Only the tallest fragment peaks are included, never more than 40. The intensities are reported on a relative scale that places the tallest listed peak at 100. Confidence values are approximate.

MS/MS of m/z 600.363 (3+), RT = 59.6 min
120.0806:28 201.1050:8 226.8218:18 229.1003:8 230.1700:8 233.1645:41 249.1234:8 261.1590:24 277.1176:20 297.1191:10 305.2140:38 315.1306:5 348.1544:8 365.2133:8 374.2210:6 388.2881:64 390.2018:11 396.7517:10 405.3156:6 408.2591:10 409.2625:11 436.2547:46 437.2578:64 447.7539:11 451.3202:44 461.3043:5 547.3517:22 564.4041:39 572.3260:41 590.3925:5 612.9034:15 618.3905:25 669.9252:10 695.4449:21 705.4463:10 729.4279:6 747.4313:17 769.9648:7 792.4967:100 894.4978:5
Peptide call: IFEANK(tmtpro)PMLK(tmtpro)
How sure: 0.99
Modified residues: a TMTpro tag on K6 and a TMTpro tag on K10
Chemical formula: C71[13C]14H141N15[15N]4O20S
Calculated mass: 1798.0672 Da
Cleavages seen: 8 of 9
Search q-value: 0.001
Measured neutral mass: 1798.067 Da
Stretches of unproven order: I1-F2
Explained peaks: 451.3202 = y1, 564.4041 = y2, 695.4449 = y3, 792.4967 = y4, 396.7517 = y4++, 612.9034 = y5++, 669.9252 = y6++, 705.4463 = y7++, 769.9648 = y8++, 261.1590 = b2, 390.2018 = b3, 233.1645 = a2, 201.1050 = int PM-CO, 229.1003 = int PM, 249.1234 = int FE-CO, 277.1176 = int FE, 297.1191 = int EAN-H2O, 315.1306 = int EAN, 348.1544 = int FEA, 547.3517 = int NK(tmtpro), 618.3905 = int ANK(tmtpro), 747.4313 = int EANK(tmtpro), 120.0806 = immonium F, 305.2140 = tag ion

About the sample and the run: Proteins were cut into peptides with trypsin. Mass spectrometer: Orbitrap Fusion Lumos.